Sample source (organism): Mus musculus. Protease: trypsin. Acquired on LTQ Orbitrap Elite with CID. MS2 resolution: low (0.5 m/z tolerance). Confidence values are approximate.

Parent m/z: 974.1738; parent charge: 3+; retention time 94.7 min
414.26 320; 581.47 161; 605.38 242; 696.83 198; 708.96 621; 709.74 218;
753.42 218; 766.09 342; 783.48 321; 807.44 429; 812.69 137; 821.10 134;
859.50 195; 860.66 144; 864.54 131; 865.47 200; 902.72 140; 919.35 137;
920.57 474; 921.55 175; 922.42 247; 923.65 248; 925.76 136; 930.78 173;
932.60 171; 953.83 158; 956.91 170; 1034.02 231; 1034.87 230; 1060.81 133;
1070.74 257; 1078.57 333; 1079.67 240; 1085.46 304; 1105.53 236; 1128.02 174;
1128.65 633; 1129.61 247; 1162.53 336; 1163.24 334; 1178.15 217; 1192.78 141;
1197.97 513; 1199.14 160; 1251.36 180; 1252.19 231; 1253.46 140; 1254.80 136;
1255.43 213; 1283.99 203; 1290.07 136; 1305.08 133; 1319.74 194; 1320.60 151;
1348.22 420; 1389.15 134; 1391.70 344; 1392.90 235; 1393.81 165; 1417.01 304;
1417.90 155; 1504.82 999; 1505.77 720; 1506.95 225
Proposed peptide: [Carbamidomethyl]-VADALANAAGHLDDLPGALSALSDLHAHK (0.55); VAD[Carbamidomethyl]ALANAAGHLDDLPGALSALSDLHAHK (0.10)
Too few site-determining ions to place the modification firmly.
Fragment assignments (top candidate):
414.26 320 b4; 581.47 161 ?; 605.38 242 y5; 696.83 198 ?; 708.96 621 y14 2+; 709.74 218 ?;
753.42 218 ?; 766.09 342 ?; 783.48 321 b8; 807.44 429 y7; 812.69 137 ?; 821.10 134 b17-H2O 2+;
859.50 195 ?; 860.66 144 ?; 864.54 131 ?; 865.47 200 b18 2+; 902.72 140 ?; 919.35 137 ?;
920.57 474 y8; 921.55 175 y8 isotope; 922.42 247 y28 3+ or b19 2+; 923.65 248 ?; 925.76 136 b28 3+; 930.78 173 ?;
932.60 171 ?; 953.83 158 ?; 956.91 170 ?; 1034.02 231 y20 2+; 1034.87 230 ?; 1060.81 133 ?;
1070.74 257 ?; 1078.57 333 y10; 1079.67 240 y10 isotope; 1085.46 304 ?; 1105.53 236 y22 2+; 1128.02 174 ?;
1128.65 633 ?; 1129.61 247 ?; 1162.53 336 y23 2+; 1163.24 334 ?; 1178.15 217 ?; 1192.78 141 ?;
1197.97 513 y24 2+; 1199.14 160 ?; 1251.36 180 ?; 1252.19 231 ?; 1253.46 140 ?; 1254.80 136 ?;
1255.43 213 ?; 1283.99 203 b26 2+; 1290.07 136 y26 2+; 1305.08 133 ?; 1319.74 194 y13; 1320.60 151 y13 isotope;
1348.22 420 ?; 1389.15 134 ?; 1391.70 344 b14; 1392.90 235 ?; 1393.81 165 ?; 1417.01 304 y14;
1417.90 155 y14 isotope; 1504.82 999 b15; 1505.77 720 b15 isotope; 1506.95 225 ?